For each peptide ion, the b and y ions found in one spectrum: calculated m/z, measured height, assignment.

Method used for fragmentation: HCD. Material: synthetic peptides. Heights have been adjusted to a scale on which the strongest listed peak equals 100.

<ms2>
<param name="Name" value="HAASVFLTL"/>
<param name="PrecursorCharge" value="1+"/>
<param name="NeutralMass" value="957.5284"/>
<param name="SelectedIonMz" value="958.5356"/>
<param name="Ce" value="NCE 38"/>
<Mz>209.103 233.150 280.140 367.172 466.241 613.309 726.393</Mz>
<i>100.0 1.5 27.9 28.8 13.3 12.0 1.8</i>
<label>"b2+" "y2+" "b3+" "b4+" "b5+" "b6+" "b7+"</label>
</ms2>

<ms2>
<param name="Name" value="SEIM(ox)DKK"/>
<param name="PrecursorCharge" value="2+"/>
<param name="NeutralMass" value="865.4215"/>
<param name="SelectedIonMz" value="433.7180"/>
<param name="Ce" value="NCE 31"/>
<Mz>147.113 217.082 275.208 325.681 330.166 477.201 537.270 650.354 779.397</Mz>
<i>31.8 99.0 67.5 22.4 13.7 3.2 48.3 100.0 8.0</i>
<label>"y1+" "b2+" "y2+" "y5++" "b3+" "b4+" "y4+" "y5+" "y6+"</label>
</ms2>

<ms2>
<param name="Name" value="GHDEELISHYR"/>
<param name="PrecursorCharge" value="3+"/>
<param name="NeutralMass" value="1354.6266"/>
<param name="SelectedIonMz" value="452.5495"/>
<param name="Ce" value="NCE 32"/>
<Mz>175.119 195.088 238.124 281.640 284.604 310.115 338.182 341.146 394.724 439.157 441.204 475.241 523.767 562.273 568.200 581.280 675.357 681.284 788.441 794.368 881.400 917.484</Mz>
<i>11.7 28.6 14.0 16.1 0.6 8.1 22.9 1.1 1.8 9.0 2.6 22.7 1.2 100.0 39.2 4.0 27.6 32.4 6.9 1.9 0.5 4.0</i>
<label>"y1+" "b2+" "y3++" "y4++" "b5++" "b3+" "y2+" "b6++" "y6++" "b4+" "b8++" "y3+" "y8++" "y4+" "b5+" "y9++" "y5+" "b6+" "y6+" "b7+" "b8+" "y7+"</label>
</ms2>

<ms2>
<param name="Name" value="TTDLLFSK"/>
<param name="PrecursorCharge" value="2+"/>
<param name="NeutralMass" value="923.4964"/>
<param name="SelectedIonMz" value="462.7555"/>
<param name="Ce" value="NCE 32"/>
<Mz>147.113 203.103 234.145 318.130 381.213 412.232 431.214 494.297 544.298 607.381 722.408 823.456</Mz>
<i>19.0 35.5 53.6 14.0 75.3 1.2 3.0 39.6 0.5 40.9 100.0 30.9</i>
<label>"y1+" "b2+" "y2+" "b3+" "y3+" "y7++" "b4+" "y4+" "b5+" "y5+" "y6+" "y7+"</label>
</ms2>

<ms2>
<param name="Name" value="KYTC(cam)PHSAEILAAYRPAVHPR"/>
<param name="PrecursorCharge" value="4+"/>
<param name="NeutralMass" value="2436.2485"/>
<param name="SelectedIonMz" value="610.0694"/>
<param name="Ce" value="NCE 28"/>
<Mz>175.119 272.172 394.181 437.697 473.216 533.799 537.737 569.317 594.279 625.859 629.011 716.037 746.923 770.392 782.441 825.957 943.013</Mz>
<i>32.3 10.7 10.1 12.6 9.1 9.6 11.8 33.1 16.5 31.1 15.1 25.7 23.1 100.0 36.1 37.8 23.2</i>
<label>"y1+" "y2+" "b6++" "b7++" "b8++" "y9++" "b9++" "y10++" "b10++" "y11++" "y17+++" "y19+++" "y13++" "y20+++" "y14++" "y15++" "y17++"</label>
</ms2>

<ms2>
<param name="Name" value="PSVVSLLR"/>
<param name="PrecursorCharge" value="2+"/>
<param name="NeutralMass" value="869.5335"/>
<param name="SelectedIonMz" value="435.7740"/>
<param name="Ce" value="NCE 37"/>
<Mz>175.119 185.092 284.160 288.203 401.287 488.319 587.388 686.456 773.488</Mz>
<i>43.0 37.9 11.0 4.9 4.8 41.3 56.7 44.2 100.0</i>
<label>"y1+" "b2+" "b3+" "y2+" "y3+" "y4+" "y5+" "y6+" "y7+"</label>
</ms2>

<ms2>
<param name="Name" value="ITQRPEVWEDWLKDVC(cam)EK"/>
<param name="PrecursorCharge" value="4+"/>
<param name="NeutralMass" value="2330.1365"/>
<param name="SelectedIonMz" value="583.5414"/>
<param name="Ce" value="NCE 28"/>
<Mz>147.113 215.139 250.153 276.155 389.692 436.186 446.234 499.299 503.234 535.254 536.257 539.273 596.787 611.622 650.281 661.308 663.656 706.342 725.394 740.025 754.348 778.376 803.882 824.462 841.438 891.460 916.930 1077.540 1192.567 1440.691</Mz>
<i>1.7 4.9 0.9 0.5 1.0 0.8 0.5 0.4 0.7 1.9 0.5 4.5 2.1 0.4 3.6 3.2 3.9 49.3 1.7 100.0 5.4 3.6 1.1 2.0 0.4 1.6 1.5 0.7 0.7 0.7</i>
<label>"y1+" "b2+" "b4++" "y2+" "y6++" "y3+" "y7++" "b4+" "y11+++" "y4+" "y12+++" "y8++" "y9++" "y14+++" "y5+" "y10++" "y15+++" "y16+++" "b6+" "y17+++" "y11++" "y6+" "y12++" "b7+" "b13++" "y7+" "y14++" "y8+" "y9+" "b11+"</label>
</ms2>

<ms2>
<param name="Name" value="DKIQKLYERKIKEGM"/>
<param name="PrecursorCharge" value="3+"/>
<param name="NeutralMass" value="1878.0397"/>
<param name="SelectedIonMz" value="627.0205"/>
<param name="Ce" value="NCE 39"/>
<Mz>150.058 207.080 244.129 336.122 357.213 431.252 464.217 485.272 577.301 577.305 633.847 697.895 761.924 818.466 861.497 1153.603 1266.688 1394.782</Mz>
<i>100.0 26.5 86.6 10.9 47.7 7.1 42.7 10.3 27.5 27.5 31.9 46.0 42.4 66.5 10.8 32.3 26.7 13.0</i>
<label>"y1+" "y2+" "b2+" "y3+" "b3+" "y7++" "y4+" "b4+" "y5+" "y9++" "y10++" "y11++" "y12++" "y13++" "y7+" "y9+" "y10+" "y11+"</label>
</ms2>